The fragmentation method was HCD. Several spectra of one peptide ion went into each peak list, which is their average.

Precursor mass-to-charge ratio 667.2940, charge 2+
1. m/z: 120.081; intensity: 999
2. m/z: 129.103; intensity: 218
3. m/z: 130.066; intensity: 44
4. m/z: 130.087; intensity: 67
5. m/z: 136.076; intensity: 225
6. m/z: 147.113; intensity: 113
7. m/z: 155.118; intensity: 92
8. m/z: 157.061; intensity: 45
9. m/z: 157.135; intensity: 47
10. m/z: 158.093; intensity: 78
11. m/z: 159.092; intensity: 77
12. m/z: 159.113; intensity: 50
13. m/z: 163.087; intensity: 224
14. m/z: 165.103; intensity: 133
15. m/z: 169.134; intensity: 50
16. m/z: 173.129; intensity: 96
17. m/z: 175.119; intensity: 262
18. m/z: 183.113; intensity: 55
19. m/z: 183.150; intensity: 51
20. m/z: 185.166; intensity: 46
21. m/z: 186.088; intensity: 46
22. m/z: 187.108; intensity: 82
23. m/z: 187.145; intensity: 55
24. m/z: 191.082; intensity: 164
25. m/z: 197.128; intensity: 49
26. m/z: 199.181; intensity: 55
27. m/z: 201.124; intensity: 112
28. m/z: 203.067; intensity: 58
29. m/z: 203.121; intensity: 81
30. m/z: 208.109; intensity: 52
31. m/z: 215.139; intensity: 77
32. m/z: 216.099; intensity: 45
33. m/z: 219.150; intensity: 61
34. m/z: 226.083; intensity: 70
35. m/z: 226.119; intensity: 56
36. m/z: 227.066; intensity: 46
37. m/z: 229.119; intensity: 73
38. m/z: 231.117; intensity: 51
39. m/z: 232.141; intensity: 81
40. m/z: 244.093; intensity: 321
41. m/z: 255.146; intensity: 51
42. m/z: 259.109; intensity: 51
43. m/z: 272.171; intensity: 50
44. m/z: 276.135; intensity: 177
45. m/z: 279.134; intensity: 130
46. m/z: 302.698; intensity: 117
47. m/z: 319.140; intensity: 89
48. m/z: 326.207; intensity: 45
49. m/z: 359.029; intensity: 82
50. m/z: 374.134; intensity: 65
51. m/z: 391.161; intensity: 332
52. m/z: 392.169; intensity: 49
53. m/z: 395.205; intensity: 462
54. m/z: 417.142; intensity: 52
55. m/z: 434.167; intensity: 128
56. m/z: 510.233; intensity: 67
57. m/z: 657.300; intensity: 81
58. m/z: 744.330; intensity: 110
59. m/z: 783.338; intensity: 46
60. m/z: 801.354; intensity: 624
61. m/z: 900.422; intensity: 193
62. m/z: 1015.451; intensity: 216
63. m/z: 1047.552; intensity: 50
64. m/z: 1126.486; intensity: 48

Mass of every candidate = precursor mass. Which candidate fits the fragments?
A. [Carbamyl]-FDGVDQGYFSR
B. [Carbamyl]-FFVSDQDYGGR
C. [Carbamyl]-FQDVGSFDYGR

C; [Carbamyl]-FQDVGSFDYGR.

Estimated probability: 99%
Explained peaks: {"120.081": "Imm-F", "801.354": "y7", "395.205": "y3", "244.093": "internal QD", "175.119": "y1", "136.076": "Imm-Y", "163.087": "a1", "1015.451": "y9", "900.422": "y8", "191.082": "b1", "434.167": "b3", "744.330": "y6", "319.140": "b2", "232.141": "y2", "657.300": "y5", "158.093": "y1-NH3", "510.233": "y4", "417.142": "b3-NH3", "1126.486": "y10-NH3", "783.338": "y7-H2O", "216.099": "internal QD-CO"}